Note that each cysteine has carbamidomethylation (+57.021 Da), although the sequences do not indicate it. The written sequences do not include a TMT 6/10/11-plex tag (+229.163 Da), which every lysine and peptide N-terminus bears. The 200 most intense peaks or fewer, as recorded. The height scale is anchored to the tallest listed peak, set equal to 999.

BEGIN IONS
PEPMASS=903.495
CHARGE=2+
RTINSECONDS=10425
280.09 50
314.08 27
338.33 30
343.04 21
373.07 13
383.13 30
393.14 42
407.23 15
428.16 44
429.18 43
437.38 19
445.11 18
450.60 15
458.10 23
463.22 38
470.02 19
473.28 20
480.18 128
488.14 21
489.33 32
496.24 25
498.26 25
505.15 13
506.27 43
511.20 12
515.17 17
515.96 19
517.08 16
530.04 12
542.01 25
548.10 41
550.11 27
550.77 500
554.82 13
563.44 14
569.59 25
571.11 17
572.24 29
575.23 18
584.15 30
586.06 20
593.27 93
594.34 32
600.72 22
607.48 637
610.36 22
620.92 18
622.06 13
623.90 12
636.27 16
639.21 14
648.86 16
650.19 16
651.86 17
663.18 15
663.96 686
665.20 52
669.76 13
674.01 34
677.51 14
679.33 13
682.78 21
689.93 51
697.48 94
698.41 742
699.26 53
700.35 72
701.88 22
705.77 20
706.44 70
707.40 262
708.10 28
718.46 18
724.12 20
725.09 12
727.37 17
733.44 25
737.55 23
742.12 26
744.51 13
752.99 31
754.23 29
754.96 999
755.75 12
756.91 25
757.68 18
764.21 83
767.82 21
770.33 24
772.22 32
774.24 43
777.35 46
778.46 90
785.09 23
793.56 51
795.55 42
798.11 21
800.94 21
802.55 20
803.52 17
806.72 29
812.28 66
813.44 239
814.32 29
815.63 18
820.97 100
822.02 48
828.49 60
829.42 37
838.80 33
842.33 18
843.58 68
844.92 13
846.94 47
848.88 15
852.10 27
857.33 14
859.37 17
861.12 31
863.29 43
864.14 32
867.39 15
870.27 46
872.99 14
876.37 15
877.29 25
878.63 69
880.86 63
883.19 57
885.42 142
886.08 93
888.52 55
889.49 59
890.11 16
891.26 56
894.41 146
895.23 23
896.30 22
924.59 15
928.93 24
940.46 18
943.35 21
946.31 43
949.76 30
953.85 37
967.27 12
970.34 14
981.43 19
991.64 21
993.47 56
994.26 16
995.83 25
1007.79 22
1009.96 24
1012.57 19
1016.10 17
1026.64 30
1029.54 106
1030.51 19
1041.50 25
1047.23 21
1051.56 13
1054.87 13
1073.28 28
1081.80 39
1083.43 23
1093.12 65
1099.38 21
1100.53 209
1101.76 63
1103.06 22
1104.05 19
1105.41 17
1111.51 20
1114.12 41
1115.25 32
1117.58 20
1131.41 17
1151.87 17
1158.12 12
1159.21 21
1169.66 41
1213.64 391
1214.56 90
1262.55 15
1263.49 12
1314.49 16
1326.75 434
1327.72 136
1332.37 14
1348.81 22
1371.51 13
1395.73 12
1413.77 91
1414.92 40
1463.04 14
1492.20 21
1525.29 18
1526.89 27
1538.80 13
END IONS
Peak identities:
280.09 y2 +NF
393.14 y3 +L
480.18 y4 +S
593.27 y5 +L
706.44 y6 +L
777.35 y7 +A
993.47 y9 +SE
572.24 b3 +DIN
700.35 b4 +Q
813.44 b5 +L
1029.54 b7 +SE
1100.53 b8 +A
1213.64 b9 +L
1326.75 b10 +L
1413.77 b11 +S
1526.89 b12 +L
463.22 y4-NH3
888.52 y8-H2O
889.49 y8-NH3
894.41 precursor-H2O^2+
594.34 y5 iso1
814.32 b5 iso1
1030.51 b7 iso1
1214.56 b9 iso1
1327.72 b10 iso1
1414.92 b11 iso1
ID: DINQLSEALLSLNF, 99%
PTMs: only the fixed ones
Explained intensity: 24%
Cleavages seen: 9 of 13
Protein: Protein KHNYN (KHNYN, O15037)
Location: 665-678
Organism: Homo sapiens
Stretches of unproven order: D1-N3, S6-E7, N13-F14

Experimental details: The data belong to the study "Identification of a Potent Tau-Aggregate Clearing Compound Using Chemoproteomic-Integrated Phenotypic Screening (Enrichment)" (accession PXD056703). In terms of species, the sample is from Homo sapiens. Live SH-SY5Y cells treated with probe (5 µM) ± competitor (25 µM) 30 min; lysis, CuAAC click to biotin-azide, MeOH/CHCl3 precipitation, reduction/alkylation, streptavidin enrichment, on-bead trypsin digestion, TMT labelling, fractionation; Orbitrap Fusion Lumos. Protein cleavage by trypsin. The instrument in this experiment was Orbitrap Fusion Lumos; ions were fragmented by CID. Low-resolution MS/MS; allow 0.5 m/z on fragment masses.